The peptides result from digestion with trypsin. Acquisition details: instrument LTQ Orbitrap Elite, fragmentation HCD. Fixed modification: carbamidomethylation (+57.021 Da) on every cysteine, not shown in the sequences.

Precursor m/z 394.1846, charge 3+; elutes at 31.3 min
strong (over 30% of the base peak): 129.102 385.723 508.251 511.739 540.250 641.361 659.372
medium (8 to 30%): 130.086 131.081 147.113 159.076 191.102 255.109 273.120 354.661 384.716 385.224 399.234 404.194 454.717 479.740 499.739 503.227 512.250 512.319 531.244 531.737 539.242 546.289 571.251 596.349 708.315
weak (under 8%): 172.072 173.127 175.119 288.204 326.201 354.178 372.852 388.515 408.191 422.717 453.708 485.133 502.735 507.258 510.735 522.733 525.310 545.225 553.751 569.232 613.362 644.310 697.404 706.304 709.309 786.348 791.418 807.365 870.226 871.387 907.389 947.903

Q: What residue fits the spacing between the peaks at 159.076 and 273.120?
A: The match is asparagine (N): gap 114.044, residue mass 114.043.

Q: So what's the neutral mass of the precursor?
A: It is 1179.532 Da, since (m/z − 1.00728) × 3 gives that value.

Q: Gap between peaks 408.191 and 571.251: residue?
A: Measured gap 163.060 versus residue mass 163.063: a match to tyrosine (Y).

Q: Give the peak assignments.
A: 147.113 y1, 408.191 y3, 571.251 y4, 708.315 y5, 354.661 y5++, 404.194 y6++, 454.717 y7++, 511.739 y8++, 540.250 y9++, 159.076 b2, 273.120 b3, 129.102 y1-H2O, 130.086 y1-NH3, 507.258 y4-CH4SO, 644.310 y5-CH4SO, 422.717 y7-CH4SO++, 479.740 y8-CH4SO++, 502.735 y8-H2O++, 503.227 y8-NH3++, 508.251 y9-CH4SO++, 531.244 y9-H2O++, 531.737 y9-NH3++, 255.109 b3-H2O, 131.081 a2, 372.852 p-CH4SO+++, 172.072 GN internal

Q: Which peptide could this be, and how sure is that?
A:
1) TGNTVHYNM(+15.99)K (prob. 0.99)

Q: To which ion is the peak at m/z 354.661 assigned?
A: What appears at m/z 354.661 is y5++, namely the last 5 residues (HYNMK), charge 2+.

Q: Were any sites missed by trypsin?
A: No site was missed.

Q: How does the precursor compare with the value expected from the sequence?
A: Theoretical m/z = 394.1854, thus error = -1.9 ppm.